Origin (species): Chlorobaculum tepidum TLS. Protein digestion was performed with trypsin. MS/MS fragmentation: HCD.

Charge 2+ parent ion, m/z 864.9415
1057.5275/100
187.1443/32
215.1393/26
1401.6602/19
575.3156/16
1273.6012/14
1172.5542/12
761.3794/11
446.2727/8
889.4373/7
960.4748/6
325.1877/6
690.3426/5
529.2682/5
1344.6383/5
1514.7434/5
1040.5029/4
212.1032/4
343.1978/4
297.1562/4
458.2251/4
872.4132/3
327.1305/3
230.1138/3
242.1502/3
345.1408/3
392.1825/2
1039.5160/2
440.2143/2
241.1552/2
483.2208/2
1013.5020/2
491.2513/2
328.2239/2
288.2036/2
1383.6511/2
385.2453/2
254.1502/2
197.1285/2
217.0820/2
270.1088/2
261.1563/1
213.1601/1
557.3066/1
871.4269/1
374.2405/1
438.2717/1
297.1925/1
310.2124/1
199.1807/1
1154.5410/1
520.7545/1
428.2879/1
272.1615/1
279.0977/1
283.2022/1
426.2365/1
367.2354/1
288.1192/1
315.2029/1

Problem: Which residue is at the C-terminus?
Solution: R, that is, arginine.

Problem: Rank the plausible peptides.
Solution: TLIGATDPAQADEGTIR, 0.99

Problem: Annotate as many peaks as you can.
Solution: 187.1443: a2, 197.1285: b2-H2O, 212.1032: internal GAT-H2O, 215.1393: b2, 217.0820: internal TD, 230.1138: internal GAT, 242.1502: internal IGA, 254.1502: internal GTI-H2O, 270.1088: internal ATD-H2O, 272.1615: internal GTI, 288.1192: internal ATD, 288.2036: y2, 297.1562: internal PAQ, 310.2124: b3-H2O, 328.2239: b3, 343.1978: internal IGAT, 345.1408: internal GATD, 367.2354: b4-H2O, 385.2453: b4, 438.2717: b5-H2O, 446.2727: y4, 483.2208: internal PAQAD, 520.7545: y10-NH3++, 529.2682: y10++, 557.3066: y5-H2O, 575.3156: y5, 690.3426: y6, 761.3794: y7, 871.4269: y8-H2O, 872.4132: y8-NH3, 889.4373: y8, 960.4748: y9, 1039.5160: y10-H2O, 1040.5029: y10-NH3, 1057.5275: y10, 1154.5410: y11-H2O, 1172.5542: y11, 1273.6012: y12, 1344.6383: y13, 1383.6511: y14-H2O, 1401.6602: y14, 1514.7434: y15

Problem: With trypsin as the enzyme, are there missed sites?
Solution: No.

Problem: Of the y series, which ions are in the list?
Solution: y2, y4, y5, y6, y7, y8, y9, y10, y11, y12, y13, y14 and y15.

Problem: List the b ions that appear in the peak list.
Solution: b2, b3 and b4.